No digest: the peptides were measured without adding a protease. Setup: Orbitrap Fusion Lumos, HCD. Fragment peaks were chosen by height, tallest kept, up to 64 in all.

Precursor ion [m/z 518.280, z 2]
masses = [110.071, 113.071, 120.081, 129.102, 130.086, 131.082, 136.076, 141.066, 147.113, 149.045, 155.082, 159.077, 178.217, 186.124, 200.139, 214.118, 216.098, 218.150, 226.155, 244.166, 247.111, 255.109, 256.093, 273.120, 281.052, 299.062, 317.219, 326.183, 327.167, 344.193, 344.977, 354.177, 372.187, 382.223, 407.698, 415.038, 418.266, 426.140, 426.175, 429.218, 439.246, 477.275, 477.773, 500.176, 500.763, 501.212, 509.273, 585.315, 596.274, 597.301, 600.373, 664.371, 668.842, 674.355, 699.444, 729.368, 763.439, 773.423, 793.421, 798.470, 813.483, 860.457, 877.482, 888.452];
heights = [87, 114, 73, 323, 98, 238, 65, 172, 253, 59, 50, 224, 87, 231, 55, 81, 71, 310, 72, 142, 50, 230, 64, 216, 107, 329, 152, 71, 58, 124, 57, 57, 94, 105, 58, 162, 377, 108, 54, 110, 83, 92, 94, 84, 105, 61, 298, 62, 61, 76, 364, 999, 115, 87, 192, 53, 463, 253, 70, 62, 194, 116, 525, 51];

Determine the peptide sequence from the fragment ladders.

Since the precursor at m/z 518.280 has charge 2+, its neutral mass is 1034.545 Da.

Stepping through the y ions from the C-terminus, beginning from water plus a proton (19.018):
y1 147.113: +128.095 = K
y2 218.150: +71.037 = A
y3 317.219: +99.069 = V
y4 418.266: +101.047 = T
y6 664.371: +246.105 = a gap (could be M(+15.99) + V, in either order)
y7 763.439: +99.068 = V
y8 877.482: +114.043 = N
Whole peptide (MH+) minus the last y ion: 158.07 = a gap (could be A + S, or G + T, in either order)

Reading from the N-terminal end, the b series starts at a proton (1.007):
b2 159.077: +158.070 = a gap (could be A + S, or G + T, in either order)
b3 273.120: +114.043 = N
b4 372.187: +99.067 = V

Combined: <158.070>NV<246.105>TVAK. These steps give only the mass of each gap.

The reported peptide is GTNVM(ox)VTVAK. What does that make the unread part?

158.070 = GT (calculated 158.069)
246.105 = M(ox)V (calculated 246.104)
The peptide's calculated mass is 1034.543 Da.

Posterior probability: 99%
Peak labels:
m/z 129.10: y1-H2O
m/z 130.09: y1-NH3
m/z 131.08: a2
m/z 141.07: b2-H2O
m/z 147.11: y1
m/z 159.08: b2
m/z 186.12: internal NV-CO
m/z 200.14: y2-H2O
m/z 214.12: internal NV
m/z 216.10: internal TN
m/z 218.15: y2
m/z 247.11: internal VM(ox)
m/z 255.11: b3-H2O
m/z 256.09: b3-NH3
m/z 273.12: b3
m/z 317.22: y3
m/z 344.19: a4
m/z 354.18: b4-H2O
m/z 372.19: b4
m/z 382.22: y7^2
m/z 418.27: y4
m/z 439.25: y8^2
m/z 501.21: b5-H2O
m/z 509.27: p-H2O^2
m/z 600.37: y6-CH4SO
m/z 664.37: y6
m/z 699.44: y7-CH4SO
m/z 763.44: y7
m/z 813.48: y8-CH4SO
m/z 860.46: y8-NH3
m/z 877.48: y8